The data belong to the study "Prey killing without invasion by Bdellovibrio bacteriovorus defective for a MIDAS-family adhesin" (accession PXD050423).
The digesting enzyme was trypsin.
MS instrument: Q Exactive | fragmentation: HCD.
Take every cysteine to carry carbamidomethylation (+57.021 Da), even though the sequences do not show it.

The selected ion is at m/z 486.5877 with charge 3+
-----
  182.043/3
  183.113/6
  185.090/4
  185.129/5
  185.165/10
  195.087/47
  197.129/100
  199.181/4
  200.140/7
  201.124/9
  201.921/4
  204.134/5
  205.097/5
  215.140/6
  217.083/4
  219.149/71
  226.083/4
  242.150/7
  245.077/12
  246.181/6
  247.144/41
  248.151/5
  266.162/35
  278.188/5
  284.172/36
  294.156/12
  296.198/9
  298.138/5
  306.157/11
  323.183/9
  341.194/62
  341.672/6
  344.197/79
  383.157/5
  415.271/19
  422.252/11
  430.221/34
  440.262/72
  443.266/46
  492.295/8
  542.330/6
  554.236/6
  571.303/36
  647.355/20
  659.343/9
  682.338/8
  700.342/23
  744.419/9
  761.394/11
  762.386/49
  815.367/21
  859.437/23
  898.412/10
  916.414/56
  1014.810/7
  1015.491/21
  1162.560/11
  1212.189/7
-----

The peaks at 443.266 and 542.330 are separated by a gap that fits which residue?
Measured gap 99.064 versus residue mass 99.068: a match to valine (V).

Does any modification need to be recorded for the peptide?
No.

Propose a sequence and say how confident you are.
VPVFVTDEMVGHK
How sure: confident, 99%

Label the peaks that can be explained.
| m/z | ion |
|---|---|
| 183.113 | internal-VT-H2O |
| 195.087 | internal-GH |
| 197.129 | b2 |
| 201.124 | internal-VT |
| 217.083 | internal-TD |
| 219.149 | internal-VF-CO |
| 245.077 | internal-DE |
| 247.144 | internal-VF |
| 266.162 | y2-H2O |
| 278.188 | b3-H2O |
| 284.172 | y2 |
| 294.156 | internal-VGH |
| 296.198 | b3 |
| 323.183 | y3-H2O |
| 341.194 | y3 |
| 341.672 | y6-H2O++ |
| 344.197 | internal-PVF |
| 415.271 | a4 |
| 422.252 | y4-H2O |
| 440.262 | y4 |
| 443.266 | b4 |
| 542.330 | b5 |
| 571.303 | y5 |
| 659.343 | internal-PVFVTD |
| 682.338 | y6-H2O |
| 700.342 | y6 |
| 815.367 | y7 |
| 898.412 | y8-H2O |
| 916.414 | y8 |
| 1015.491 | y9 |
| 1162.560 | y10 |

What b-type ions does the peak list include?
b2, b3, b4 and b5.